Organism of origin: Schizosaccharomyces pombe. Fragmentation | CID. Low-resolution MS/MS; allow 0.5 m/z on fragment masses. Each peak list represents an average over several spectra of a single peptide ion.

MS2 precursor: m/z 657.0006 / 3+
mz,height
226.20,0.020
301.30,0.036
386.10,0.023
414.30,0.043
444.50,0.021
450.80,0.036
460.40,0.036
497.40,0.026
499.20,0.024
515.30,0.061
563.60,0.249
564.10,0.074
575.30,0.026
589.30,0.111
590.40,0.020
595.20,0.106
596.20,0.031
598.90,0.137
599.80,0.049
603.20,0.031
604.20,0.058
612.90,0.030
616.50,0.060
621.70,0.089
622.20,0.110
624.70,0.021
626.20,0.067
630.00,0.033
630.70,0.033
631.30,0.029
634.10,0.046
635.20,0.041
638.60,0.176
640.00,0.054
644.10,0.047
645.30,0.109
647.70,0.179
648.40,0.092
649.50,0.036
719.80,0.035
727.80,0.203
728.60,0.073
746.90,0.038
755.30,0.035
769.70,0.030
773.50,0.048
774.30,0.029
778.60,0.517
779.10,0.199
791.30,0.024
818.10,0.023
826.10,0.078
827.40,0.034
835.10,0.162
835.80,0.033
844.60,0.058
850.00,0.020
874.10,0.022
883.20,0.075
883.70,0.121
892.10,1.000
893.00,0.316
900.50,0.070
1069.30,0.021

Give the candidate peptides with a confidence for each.
SVNLTEEAPKPEVDSTPR 99%

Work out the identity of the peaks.
b3 (301.30), b4 (414.30), y4 (460.40), b5 (515.30), y10(2+) (563.60), y5 (575.30), y16(3+) (595.20), y11(2+) (598.90), y17-H2O(3+) (622.20), b12(2+) (648.40), y13(2+) (727.80), b7 (773.50), y14(2+) (778.60), b8-NH3 (827.40), y15(2+) (835.10), b8 (844.60), y16(2+) (892.10), y8 (900.50)

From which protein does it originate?
Uncharacterized calcium-binding protein C800.10c (SPBC800.10c, Q9HGL2), residues 703 to 720.

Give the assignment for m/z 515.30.
The peak at m/z 515.30 comes from b5, that is, the first 5 residues (SVNLT), charge 1+.